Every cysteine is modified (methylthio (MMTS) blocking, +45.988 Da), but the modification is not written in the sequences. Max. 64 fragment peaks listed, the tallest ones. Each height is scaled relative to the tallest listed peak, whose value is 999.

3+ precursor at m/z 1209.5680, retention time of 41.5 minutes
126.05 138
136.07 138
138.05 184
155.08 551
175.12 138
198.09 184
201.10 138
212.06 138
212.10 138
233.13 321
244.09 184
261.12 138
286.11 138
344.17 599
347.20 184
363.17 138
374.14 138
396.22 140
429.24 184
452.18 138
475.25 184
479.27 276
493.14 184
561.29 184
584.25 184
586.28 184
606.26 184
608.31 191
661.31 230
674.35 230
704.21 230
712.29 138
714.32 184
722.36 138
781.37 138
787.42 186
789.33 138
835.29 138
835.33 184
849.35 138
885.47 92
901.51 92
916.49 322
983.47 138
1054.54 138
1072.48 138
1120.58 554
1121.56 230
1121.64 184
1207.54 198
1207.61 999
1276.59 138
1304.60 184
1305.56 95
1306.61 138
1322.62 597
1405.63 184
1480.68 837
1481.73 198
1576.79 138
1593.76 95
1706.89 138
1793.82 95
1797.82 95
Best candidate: NNCPYTIWPGIQTGANGAQLGTN(deam)SGFELAQQATR picked at isotope +1
Reliability: highly likely
Modified residues: deamidation on N23
Share of listed intensity explained: 49%
Backbone bonds with an ion: 12 of 33
Precursor neutral mass: 3625.682 Da (M+1 peak)
Fragment assignments: 175.12 y1, 347.20 y3, 475.25 y4, 674.35 y6, 787.42 y7, 916.49 y8, 1120.58 y10, 1207.61 y11, 1322.62 y12, 1480.68 y14, 1593.76 y15, 1305.56 b11, 586.28 y5-NH3, 1304.60 y12-H2O, 1405.63 y13-H2O, 1576.79 y15-NH3, 212.06 b2-NH3, 835.33 b7-NH3, 201.10 a2, 155.08 int(PG), 233.13 int(PY-CO), 261.12 int(PY), 396.22 int(PGIQ)

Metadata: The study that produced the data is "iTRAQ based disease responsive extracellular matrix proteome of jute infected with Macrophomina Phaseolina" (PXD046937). organism=Corchorus olitorius. The proteins were cleaved with trypsin. What were the spectra measured on? TripleTOF 6600.